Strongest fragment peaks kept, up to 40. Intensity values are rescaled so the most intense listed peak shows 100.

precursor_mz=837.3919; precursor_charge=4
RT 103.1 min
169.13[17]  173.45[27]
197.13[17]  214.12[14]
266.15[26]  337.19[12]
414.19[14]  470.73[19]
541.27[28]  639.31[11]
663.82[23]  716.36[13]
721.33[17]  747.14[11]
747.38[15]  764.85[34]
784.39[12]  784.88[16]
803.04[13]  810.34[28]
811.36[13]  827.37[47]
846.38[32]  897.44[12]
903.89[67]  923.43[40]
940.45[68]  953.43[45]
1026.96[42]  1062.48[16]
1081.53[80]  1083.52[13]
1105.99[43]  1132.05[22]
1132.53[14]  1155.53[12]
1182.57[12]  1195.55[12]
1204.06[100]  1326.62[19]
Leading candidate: VNAQEGNNLPVSAFVDYSDGSTPSGSSAYEKR [99%]
Modified residues: none | Formula: C142H216N40O54 | Precursor error: -0.0 ppm | Intensity explained: 78% | Bonds covered: 16 of 31 | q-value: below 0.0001 | Organism: Enterocloster citroniae
Peaks accounted for:
169.13[17](int(PV-CO))  173.45[27](unknown)
197.13[17](int(PV))  214.12[14](b2)
266.15[26](unknown)  337.19[12](unknown)
414.19[14](unknown)  470.73[19](unknown)
541.27[28](y10++)  639.31[11](unknown)
663.82[23](y13++)  716.36[13](unknown)
721.33[17](y14++)  747.14[11](unknown)
747.38[15](unknown)  764.85[34](y15++)
784.39[12](unknown)  784.88[16](unknown)
803.04[13](y23+++)  810.34[28](b8-NH3)
811.36[13](unknown)  827.37[47](b8)
846.38[32](y16++)  897.44[12](y8)
903.89[67](y17++)  923.43[40](b9-NH3)
940.45[68](b9)  953.43[45](y18++)
1026.96[42](y19++)  1062.48[16](y20++)
1081.53[80](y10)  1083.52[13](unknown)
1105.99[43](y21++)  1132.05[22](unknown)
1132.53[14](unknown)  1155.53[12](y22++)
1182.57[12](y11)  1195.55[12](y23-NH3++)
1204.06[100](y23++)  1326.62[19](y13)

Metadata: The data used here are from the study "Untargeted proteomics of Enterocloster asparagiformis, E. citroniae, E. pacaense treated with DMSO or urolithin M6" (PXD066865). Sample conditions: material: cell lysate; treatment: vehicle (DMSO); time: 4 h. Digestion of the proteins employed trypsin. The measurements were made on Orbitrap Fusion.